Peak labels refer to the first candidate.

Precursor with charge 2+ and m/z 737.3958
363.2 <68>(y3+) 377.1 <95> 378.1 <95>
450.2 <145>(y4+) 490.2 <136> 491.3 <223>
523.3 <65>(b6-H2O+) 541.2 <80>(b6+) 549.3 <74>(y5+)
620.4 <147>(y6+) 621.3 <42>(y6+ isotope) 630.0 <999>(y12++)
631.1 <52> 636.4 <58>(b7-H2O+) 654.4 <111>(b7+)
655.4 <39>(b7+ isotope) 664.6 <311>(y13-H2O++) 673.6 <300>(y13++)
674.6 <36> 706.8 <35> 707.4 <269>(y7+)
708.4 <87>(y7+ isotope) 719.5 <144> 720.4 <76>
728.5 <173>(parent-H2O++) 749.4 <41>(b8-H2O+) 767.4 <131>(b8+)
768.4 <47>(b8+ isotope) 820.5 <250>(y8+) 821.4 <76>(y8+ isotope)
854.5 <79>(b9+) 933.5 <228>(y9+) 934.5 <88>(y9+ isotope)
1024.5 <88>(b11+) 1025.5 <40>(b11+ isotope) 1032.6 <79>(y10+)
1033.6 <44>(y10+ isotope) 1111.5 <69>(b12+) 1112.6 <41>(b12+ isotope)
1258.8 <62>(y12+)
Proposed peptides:
- GASPEVILSAVSSEK - 99%
Modifications: none | Matched intensity: 83% | Protein: Acyl-CoA synthetase (AMP-forming)/AMP-acid ligase II (SAMN02745229_00410, A0A1M5SVB4) | Location: 258-272 | Taxon: Butyrivibrio fibrisolvens

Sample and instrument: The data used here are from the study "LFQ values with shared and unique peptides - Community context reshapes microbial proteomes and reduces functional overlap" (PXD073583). The sample: medium: YCFA medium. The digest was prepared with trypsin. Tandem mass spectra were obtained by CID. MS2 resolution: low (0.5 m/z tolerance).